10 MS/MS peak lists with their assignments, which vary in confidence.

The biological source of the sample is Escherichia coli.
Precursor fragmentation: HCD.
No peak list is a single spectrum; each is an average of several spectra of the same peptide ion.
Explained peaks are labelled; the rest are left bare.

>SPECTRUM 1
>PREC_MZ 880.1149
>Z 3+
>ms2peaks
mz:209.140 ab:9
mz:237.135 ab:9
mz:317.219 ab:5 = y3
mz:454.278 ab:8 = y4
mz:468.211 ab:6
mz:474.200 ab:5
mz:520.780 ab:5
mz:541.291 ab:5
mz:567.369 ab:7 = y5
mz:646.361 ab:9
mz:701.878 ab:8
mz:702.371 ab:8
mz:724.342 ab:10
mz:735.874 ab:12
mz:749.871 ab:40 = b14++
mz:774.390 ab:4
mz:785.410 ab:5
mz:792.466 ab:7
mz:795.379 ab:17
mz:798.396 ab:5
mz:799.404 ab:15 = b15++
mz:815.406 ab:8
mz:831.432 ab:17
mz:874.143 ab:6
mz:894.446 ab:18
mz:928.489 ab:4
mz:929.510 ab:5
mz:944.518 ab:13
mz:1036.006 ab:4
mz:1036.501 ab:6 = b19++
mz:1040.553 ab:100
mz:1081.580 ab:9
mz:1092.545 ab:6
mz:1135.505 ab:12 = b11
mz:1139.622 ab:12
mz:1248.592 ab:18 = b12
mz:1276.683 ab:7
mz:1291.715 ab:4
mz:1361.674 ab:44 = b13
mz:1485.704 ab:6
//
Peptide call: YSDGFGPKPADIIHVPFN(deam)DLHAVK
Reliability: high
Other possibilities: n/a
Chemical formula: C123H180N30O35
Matched intensity: 31%

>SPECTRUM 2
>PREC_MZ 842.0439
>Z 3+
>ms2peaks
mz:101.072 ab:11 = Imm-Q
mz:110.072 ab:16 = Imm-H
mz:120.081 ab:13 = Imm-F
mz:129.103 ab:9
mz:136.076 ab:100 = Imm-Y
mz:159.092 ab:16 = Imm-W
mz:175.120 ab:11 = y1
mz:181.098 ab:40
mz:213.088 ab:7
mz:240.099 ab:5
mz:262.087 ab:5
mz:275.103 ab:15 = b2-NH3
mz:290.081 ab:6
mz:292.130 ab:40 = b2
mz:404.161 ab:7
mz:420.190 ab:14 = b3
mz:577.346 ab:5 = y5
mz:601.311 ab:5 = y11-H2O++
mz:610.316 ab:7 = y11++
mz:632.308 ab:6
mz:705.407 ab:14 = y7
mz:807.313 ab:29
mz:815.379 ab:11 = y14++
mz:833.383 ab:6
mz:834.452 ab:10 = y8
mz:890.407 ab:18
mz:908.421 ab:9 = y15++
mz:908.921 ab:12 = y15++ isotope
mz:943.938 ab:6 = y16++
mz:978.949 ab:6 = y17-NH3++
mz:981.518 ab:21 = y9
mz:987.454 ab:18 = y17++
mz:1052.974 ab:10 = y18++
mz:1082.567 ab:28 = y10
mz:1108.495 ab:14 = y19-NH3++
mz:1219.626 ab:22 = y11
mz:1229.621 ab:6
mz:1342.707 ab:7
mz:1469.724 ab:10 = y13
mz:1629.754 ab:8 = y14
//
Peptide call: YQQMSAWC(cam)SYHTFEGAAAFLR
Reliability: very high
Other possibilities: n/a
Chemical formula: C114H158N30O32S2
Matched intensity: 75%

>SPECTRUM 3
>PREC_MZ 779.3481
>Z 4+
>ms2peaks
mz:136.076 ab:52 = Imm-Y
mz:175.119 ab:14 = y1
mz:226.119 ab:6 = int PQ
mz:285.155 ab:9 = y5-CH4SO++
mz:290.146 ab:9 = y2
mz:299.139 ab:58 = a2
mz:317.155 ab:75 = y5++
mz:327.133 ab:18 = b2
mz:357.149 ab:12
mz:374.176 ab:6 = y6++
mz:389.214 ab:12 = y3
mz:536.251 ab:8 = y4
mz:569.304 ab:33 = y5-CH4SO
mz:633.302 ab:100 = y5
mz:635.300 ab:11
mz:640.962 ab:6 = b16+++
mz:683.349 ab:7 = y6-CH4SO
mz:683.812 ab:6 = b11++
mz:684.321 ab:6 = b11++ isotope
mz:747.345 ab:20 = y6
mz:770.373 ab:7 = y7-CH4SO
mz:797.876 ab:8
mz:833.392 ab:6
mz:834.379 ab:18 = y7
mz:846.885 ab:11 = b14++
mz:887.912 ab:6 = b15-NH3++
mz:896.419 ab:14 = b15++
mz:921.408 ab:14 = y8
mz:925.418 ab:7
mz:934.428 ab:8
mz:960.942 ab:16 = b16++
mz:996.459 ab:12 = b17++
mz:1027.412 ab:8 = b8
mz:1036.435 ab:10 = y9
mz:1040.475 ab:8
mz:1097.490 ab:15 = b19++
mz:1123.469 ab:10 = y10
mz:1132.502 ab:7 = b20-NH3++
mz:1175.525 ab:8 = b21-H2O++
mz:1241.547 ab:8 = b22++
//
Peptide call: YYNN(deam)DAREPKNPQTVEASDSSNPM(ox)VDR
Reliability: low
Other possibilities: YYN(deam)NDAREPKNPQTVEASDSSNPM(ox)VDR - low

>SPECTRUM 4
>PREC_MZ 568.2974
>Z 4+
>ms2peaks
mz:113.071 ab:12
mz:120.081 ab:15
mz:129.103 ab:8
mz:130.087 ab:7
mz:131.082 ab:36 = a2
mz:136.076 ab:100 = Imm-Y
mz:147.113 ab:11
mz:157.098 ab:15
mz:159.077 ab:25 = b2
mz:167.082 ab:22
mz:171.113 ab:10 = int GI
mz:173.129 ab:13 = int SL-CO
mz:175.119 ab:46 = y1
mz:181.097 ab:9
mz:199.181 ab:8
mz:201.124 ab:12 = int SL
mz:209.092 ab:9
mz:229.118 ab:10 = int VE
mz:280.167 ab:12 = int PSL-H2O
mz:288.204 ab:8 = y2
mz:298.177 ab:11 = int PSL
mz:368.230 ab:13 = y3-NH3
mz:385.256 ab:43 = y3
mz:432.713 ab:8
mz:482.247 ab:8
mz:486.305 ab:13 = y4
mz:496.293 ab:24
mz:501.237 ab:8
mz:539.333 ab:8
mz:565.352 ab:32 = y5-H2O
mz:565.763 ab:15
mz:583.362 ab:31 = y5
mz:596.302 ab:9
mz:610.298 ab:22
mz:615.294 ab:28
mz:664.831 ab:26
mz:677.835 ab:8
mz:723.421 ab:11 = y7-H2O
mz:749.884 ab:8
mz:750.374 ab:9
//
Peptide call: ASPSLLDGIVVEYYGTPTPLR with a sodium ion in place of a proton (+21.982 Da) (unlocalised)
Reliability: high
Other possibilities: n/a

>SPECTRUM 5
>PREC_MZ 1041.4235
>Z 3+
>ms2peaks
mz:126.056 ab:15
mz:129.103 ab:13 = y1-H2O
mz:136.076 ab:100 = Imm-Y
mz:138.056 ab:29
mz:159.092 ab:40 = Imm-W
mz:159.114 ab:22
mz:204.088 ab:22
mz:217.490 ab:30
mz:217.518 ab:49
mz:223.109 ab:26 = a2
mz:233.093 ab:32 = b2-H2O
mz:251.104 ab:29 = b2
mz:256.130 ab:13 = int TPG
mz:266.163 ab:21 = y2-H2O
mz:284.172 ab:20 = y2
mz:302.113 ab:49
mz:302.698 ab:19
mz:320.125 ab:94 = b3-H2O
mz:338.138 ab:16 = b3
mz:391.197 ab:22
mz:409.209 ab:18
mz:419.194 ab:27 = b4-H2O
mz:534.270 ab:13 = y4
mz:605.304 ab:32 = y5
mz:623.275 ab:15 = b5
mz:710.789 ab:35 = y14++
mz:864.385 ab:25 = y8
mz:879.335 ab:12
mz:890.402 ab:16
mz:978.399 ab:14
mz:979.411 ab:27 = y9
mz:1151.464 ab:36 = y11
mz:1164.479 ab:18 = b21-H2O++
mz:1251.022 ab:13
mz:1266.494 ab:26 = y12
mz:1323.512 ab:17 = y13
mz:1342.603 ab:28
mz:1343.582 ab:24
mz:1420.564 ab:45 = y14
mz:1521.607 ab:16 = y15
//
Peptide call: YSSVWFDSN(deam)DHYVTPGN(deam)GDDSGDASYHK
Reliability: very high
Other possibilities: n/a
Chemical formula: C136H180N34O52
Matched intensity: 66%

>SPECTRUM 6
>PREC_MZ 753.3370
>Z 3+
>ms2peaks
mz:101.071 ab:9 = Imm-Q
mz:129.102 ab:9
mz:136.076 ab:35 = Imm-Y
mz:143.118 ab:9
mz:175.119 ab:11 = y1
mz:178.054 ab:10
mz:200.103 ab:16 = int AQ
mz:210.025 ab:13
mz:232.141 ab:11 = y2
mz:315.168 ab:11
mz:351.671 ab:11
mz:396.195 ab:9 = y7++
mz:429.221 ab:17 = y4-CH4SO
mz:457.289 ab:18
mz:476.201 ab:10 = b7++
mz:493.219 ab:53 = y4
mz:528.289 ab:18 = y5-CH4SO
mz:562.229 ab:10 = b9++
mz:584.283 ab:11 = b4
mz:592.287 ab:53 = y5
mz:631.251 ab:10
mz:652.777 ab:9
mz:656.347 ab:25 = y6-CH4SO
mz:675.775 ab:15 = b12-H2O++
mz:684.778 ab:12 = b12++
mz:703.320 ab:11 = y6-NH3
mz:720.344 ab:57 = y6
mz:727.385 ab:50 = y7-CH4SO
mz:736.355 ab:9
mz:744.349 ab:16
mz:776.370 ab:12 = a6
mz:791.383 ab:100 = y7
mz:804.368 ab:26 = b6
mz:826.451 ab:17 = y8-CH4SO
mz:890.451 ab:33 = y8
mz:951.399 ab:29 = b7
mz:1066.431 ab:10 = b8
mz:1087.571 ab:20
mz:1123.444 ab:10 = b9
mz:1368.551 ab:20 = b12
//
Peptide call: YRTYGYM(ox)N(deam)GSSAVAQVNM(ox)GR
Reliability: very high
Other possibilities: n/a
Chemical formula: C94H144N28O33S2
Matched intensity: 83%

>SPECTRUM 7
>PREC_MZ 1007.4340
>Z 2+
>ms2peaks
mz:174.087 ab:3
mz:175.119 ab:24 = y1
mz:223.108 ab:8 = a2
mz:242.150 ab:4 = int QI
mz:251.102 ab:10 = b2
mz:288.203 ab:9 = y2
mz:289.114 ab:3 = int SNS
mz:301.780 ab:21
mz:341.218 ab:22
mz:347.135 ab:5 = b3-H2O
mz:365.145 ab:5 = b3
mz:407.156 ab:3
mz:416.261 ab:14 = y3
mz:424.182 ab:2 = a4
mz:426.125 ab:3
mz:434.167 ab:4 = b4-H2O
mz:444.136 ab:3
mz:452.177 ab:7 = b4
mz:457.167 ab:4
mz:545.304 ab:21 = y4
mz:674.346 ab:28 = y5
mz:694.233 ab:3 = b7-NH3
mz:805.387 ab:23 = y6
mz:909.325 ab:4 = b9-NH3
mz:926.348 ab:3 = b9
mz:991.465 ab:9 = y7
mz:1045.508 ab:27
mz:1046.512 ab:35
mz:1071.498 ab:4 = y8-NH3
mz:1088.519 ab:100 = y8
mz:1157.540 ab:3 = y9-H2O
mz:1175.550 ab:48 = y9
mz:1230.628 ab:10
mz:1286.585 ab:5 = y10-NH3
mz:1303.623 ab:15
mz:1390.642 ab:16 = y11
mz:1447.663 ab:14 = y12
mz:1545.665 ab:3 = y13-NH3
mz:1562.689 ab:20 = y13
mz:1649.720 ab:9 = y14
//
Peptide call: YSNSN(deam)GSQSPWMEEQIR
Reliability: very high
Other possibilities: n/a
Chemical formula: C84H124N24O32S
Matched intensity: 74%

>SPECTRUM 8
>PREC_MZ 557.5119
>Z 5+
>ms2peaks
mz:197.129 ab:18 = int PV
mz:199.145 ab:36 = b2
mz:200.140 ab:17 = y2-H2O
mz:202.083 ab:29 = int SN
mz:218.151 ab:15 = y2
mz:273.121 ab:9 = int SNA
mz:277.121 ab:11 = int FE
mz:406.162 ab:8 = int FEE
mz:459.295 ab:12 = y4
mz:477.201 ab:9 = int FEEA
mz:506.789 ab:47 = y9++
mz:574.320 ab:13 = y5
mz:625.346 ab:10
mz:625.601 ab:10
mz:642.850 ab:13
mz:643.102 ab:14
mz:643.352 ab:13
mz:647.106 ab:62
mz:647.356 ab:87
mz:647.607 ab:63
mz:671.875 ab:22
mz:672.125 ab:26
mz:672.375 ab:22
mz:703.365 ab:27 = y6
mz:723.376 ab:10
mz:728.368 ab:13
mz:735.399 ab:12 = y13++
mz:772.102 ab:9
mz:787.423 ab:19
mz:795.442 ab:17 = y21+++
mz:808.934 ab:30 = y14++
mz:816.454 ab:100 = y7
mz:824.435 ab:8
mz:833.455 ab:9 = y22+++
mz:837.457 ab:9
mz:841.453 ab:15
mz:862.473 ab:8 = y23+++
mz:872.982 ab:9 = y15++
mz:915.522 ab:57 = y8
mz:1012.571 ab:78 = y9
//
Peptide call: VVSNANKVNLKFEEAKPVLEDQLAK
Reliability: very high
Other possibilities: n/a
Chemical formula: C124H207N33O39
Matched intensity: 57%

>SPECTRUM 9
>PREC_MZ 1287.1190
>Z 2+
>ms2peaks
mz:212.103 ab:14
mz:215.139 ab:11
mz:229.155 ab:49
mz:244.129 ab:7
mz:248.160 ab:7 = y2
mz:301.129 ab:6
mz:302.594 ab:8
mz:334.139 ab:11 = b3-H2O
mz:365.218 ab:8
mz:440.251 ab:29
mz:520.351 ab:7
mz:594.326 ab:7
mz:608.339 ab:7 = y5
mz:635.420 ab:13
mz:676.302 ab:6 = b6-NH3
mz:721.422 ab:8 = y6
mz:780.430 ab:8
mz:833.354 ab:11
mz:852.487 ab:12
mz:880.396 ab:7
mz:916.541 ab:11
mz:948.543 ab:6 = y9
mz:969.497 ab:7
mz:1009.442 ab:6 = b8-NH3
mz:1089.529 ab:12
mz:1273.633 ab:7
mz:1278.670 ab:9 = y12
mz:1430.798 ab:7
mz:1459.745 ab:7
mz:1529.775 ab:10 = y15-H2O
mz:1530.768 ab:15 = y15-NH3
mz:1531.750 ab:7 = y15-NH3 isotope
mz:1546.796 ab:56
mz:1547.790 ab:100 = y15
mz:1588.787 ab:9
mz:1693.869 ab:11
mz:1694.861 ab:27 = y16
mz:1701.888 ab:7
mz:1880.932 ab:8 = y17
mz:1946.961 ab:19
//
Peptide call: YSTVQNWFPGDN(deam)NTGGILNFVTK
Reliability: low
Other possibilities: YSTVQNWFPGDNN(deam)TGGILNFVTK - low

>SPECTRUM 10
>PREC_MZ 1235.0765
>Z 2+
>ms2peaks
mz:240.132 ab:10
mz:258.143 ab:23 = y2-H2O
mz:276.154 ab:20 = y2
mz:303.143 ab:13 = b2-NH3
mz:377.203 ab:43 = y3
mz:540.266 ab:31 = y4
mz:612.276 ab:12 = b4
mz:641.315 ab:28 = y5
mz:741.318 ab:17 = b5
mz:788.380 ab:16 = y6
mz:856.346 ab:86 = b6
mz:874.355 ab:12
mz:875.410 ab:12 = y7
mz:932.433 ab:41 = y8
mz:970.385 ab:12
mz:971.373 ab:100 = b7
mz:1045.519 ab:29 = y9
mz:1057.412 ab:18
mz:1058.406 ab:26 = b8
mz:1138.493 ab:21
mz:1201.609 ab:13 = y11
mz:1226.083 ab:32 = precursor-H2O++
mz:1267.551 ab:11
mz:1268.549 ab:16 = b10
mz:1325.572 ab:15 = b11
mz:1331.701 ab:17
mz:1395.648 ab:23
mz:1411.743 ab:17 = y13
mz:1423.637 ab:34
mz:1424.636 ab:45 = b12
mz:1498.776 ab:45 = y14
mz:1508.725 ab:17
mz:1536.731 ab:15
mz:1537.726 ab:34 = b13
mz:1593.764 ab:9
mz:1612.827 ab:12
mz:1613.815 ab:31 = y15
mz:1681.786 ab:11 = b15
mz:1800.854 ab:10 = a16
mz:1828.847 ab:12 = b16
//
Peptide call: YRYEEDN(deam)SPLGVIGSFTYTEK
Reliability: very high
Other possibilities: n/a
Chemical formula: C111H161N25O39
Matched intensity: 79%